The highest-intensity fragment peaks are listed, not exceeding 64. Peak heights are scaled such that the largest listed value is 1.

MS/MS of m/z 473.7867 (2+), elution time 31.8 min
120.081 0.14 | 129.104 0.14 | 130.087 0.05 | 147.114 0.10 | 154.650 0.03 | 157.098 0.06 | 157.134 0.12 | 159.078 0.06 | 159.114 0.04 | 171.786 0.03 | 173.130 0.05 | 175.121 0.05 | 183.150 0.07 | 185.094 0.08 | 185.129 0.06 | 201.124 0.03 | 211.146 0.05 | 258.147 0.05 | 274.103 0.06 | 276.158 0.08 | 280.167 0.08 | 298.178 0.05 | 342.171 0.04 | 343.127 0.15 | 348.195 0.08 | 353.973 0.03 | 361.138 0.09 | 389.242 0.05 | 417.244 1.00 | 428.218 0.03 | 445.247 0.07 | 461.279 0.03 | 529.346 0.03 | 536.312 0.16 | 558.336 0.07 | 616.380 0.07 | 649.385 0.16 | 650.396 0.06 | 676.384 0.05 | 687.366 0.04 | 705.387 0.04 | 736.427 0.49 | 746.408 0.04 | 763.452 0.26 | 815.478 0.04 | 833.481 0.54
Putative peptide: IPSLFLEK
Assignment confidence: confident, 99%
Chemical formula: C46H75N9O12
Mass error: +5.6 ppm
Share of listed intensity explained: 70%
Bonds covered: 7 of 7
Source protein: Cobyrinate a,c-diamide synthase (cbiA, A0A4P6HQR1)
Fragment ions:
120.081 → F immonium
129.104 → y1-H2O
130.087 → y1-NH3
147.114 → y1
157.098 → internal PS-CO
173.130 → internal SL-CO
183.150 → a2
185.094 → internal PS
201.124 → internal SL
211.146 → b2
258.147 → y2-H2O
276.158 → y2
280.167 → b3-H2O
298.178 → b3
348.195 → internal SLF
389.242 → y3
417.244 → y7^2+
445.247 → internal PSLF
461.279 → internal SLFL
536.312 → y4
558.336 → b5
736.427 → y6
815.478 → y7-H2O
833.481 → y7

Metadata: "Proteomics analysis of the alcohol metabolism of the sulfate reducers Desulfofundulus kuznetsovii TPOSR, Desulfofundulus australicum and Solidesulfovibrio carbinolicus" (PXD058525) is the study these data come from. The protein sample was treated with trypsin for digestion. Spectra were recorded on Orbitrap Exploris 480 using HCD fragmentation.